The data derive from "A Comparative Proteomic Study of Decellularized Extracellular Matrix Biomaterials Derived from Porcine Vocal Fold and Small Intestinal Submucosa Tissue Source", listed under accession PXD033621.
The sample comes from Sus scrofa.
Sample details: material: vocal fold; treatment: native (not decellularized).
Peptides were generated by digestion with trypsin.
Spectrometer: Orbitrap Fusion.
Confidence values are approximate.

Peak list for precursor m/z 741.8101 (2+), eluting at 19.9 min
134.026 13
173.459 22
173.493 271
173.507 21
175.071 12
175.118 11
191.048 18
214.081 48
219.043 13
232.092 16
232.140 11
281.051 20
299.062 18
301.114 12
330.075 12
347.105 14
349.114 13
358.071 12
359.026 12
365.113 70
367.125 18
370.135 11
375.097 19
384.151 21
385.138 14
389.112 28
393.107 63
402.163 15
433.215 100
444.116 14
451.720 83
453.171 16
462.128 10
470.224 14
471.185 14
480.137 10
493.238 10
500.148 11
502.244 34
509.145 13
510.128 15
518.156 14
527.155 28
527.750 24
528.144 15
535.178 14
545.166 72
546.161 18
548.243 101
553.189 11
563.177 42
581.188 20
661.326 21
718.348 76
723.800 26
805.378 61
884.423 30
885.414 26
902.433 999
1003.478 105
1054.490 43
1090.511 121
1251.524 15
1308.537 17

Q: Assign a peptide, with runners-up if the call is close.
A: SSGC[Carboxymethyl]STPSGIDGGSGR
Chance of being right: 99%

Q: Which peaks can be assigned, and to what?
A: 175.071 b2 | 175.118 y1 | 191.048 internal GC[Carboxymethyl]-CO | 214.081 b3-H2O | 219.043 internal GC[Carboxymethyl] | 232.092 b3 | 232.140 y2 | 365.113 a4 | 375.097 b4-H2O | 393.107 b4 | 433.215 y5 | 451.720 y10(2+) | 462.128 b5-H2O | 470.224 internal PSGID | 480.137 b5 | 493.238 y11-H2O(2+) | 502.244 y11(2+) | 548.243 y6 | 553.189 a6 | 563.177 b6-H2O | 581.188 b6 | 661.326 y7 | 718.348 y8 | 805.378 y9 | 884.423 y10-H2O | 885.414 y10-NH3 | 902.433 y10 | 1003.478 y11 | 1090.511 y12 | 1251.524 y13 | 1308.537 y14

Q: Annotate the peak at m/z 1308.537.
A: m/z 1308.537 is assigned as y14, that is, the last 14 residues (GCSTPSGIDGGSGR), charge 1+.

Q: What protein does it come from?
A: PDZ and LIM domain protein 3 (PDLIM3, Q6QGC0), residues 132 to 147; number of other genes with the same peptide: 3.